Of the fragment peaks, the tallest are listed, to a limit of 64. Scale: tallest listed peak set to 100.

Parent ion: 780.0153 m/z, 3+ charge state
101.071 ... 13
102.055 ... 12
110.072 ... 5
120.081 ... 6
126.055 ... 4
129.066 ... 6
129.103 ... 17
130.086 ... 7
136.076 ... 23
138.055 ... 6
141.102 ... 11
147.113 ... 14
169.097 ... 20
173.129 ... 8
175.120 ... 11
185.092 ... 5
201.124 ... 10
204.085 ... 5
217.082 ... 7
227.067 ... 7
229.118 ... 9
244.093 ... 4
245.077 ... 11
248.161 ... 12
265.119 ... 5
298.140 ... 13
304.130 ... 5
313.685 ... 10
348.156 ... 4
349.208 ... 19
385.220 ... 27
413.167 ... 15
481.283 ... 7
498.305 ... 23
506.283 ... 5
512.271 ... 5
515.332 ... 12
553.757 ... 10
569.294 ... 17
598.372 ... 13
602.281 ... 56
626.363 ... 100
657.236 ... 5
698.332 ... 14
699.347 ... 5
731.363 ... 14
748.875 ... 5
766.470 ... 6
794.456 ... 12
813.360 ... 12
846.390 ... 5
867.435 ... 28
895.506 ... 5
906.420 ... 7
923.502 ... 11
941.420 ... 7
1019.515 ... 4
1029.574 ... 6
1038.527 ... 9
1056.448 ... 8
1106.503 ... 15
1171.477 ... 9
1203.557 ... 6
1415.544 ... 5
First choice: RIDIQPAEDEDDQDEGYTTK
Certainty: 99%
Competing matches: nothing close
Chemical formula: C96H148N26O42 | Calculated mass: 2337.0244 Da | Mass error: -0.2 ppm | Matched intensity: 67% | Bond coverage: 16 of 19 | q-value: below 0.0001 | Taxon: Drosophila melanogaster | Order not shown by the fragments: R1-D3, P6-A7
Fragment annotation: 147.113 = y1, 248.161 = y2, 349.208 = y3, 512.271 = y4, 569.294 = y5, 698.332 = y6, 813.360 = y7, 941.420 = y8, 1056.448 = y9, 1171.477 = y10, 1415.544 = y12, 385.220 = b3, 498.305 = b4, 626.363 = b5, 313.685 = b5²⁺, 794.456 = b7, 923.502 = b8, 1038.527 = b9, 129.103 = y1-H2O, 130.086 = y1-NH3, 598.372 = a5, 141.102 = int(PA-CO), 169.097 = int(PA), 201.124 = int(ID-CO), 217.082 = int(ED-CO), 227.067 = int(ED-H2O), 229.118 = int(ID), 244.093 = int(DQ), 245.077 = int(ED), 265.119 = int(YT), 298.140 = int(PAE), 413.167 = int(PAED), 657.236 = int(PAEDED), 101.071 = Q immonium, 102.055 = E immonium, 136.076 = Y immonium

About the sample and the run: Material from Drosophila melanogaster was analysed. Proteins were digested with trypsin. MS2 spectra: HCD, acquired on Q Exactive.